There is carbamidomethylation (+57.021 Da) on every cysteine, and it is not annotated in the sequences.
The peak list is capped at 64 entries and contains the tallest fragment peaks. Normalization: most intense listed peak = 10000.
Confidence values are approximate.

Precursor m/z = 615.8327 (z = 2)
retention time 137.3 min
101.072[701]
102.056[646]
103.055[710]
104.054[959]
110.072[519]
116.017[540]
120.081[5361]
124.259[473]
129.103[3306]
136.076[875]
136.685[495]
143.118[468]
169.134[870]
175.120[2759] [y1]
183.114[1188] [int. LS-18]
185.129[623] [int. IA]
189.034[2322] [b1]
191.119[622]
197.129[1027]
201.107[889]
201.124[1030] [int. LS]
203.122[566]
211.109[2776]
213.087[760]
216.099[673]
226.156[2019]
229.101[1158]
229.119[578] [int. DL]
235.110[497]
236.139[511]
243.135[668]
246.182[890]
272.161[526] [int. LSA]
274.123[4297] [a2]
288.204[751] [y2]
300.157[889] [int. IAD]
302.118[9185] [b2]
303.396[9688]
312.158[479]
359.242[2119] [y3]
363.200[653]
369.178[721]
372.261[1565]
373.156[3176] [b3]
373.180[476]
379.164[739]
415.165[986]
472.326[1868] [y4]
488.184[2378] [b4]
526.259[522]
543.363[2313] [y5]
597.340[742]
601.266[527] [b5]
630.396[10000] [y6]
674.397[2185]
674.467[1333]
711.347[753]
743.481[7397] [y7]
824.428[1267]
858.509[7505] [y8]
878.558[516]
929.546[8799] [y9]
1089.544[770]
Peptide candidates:
1. [Formyl]-CIADLSALALR: 0.90
Modifications: formylation on the N-terminus
Molecular formula: C52H91N15O17S
Theoretical neutral mass: 1229.6438 Da
Residues the ladder does not order: none

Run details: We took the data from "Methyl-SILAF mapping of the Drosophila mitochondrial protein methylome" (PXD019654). The material is from Drosophila melanogaster. Protease: trypsin. Fragmentation by HCD.